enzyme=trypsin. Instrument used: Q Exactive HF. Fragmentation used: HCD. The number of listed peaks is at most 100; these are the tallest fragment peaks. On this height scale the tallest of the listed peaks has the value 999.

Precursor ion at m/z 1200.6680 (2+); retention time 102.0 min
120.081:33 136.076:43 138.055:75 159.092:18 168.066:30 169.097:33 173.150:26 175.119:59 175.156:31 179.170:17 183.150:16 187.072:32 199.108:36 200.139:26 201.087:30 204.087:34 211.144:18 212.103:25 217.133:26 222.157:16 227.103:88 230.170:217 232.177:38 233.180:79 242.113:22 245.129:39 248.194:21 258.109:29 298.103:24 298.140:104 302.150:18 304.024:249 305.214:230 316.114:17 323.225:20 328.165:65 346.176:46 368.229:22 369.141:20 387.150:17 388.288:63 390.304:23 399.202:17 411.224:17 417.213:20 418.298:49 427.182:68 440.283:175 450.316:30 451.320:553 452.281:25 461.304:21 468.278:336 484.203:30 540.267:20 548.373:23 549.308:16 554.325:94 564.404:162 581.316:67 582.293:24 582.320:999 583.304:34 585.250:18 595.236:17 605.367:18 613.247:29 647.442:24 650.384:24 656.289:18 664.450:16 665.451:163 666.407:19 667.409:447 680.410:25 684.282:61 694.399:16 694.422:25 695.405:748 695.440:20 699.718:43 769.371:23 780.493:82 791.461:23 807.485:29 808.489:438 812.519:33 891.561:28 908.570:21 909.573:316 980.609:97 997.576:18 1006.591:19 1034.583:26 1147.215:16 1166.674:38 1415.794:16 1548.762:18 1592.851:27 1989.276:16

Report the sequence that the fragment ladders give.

Precursor neutral mass is 2399.321 Da (m/z 1200.6680, charge state 2+).

y series from the C-terminal end, starting value H2O + H+ (19.018):
y1 451.320: +432.302 = K(+304.21)
y2 564.404: +113.084 = L/I
y3 665.451: +101.047 = T
y4 812.519: +147.068 = F
y5 909.573: +97.054 = P
y6 980.609: +71.036 = A
y? 1166.674: +186.065 = a gap that may be W, or A + D, or E + G (this step gives no order)
y? 1592.851: +426.177 = a gap of unknown composition
The last y ion falls 807.48 short of MH+, which corresponds to a gap of unknown composition

b ladder as read from the N-terminus, with a proton (1.007) as the base:
b1 468.278: +467.271 = Y with the terminal +304.21
b2 582.320: +114.042 = N
b3 695.405: +113.085 = L/I
b4 808.489: +113.084 = L/I
b6 1034.583: +226.094 = a gap that may be E + P (this step gives no order)

Given the precursor mass, the b ion at 1034.583 and the y ion at 1166.674 break bonds that are 200.08 apart: a gap that may be A + E (this step gives no order)

Sequence with mass gaps: [TMTpro]-YNLL{226.094}{200.08}{186.065}APFTLK[TMTpro]. Any L could be I.

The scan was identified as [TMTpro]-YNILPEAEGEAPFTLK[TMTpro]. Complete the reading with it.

- PE: calculated 226.095, observed 226.094
- AE: calculated 200.080, observed 200.08
- GE: calculated 186.064, observed 186.065
Its calculated mass is 2399.323 Da, and the precursor gives 2399.321.

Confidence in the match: confident, 99%
What each peak is:
120.081 → immonium F
136.076 → immonium Y
169.097 → internal-AP
183.150 → internal-LP-CO
187.072 → internal-EG
199.108 → internal-PE-CO
201.087 → internal-EA
211.144 → internal-LP
217.133 → internal-PF-CO
227.103 → internal-PE
245.129 → internal-PF
258.109 → internal-AEG
298.103 → internal-EGE-H2O
298.140 → internal-PEA
305.214 → whole tag
316.114 → internal-EGE
328.165 → internal-PFT-H2O
346.176 → internal-PFT
387.150 → internal-EAEG
411.224 → internal-LPEA
417.213 → internal-APFT
427.182 → internal-PEAE
440.283 → a1
451.320 → y1
468.278 → b1
484.203 → internal-PEAEG
554.325 → a2
564.404 → y2
582.320 → b2
613.247 → internal-PEAEGE
647.442 → y3-H2O
665.451 → y3
667.409 → a3
695.405 → b3
780.493 → a4
791.461 → b4-NH3
808.489 → b4
812.519 → y4
891.561 → y5-H2O
909.573 → y5
980.609 → y6
1006.591 → a6
1034.583 → b6
1166.674 → y8
1592.851 → y12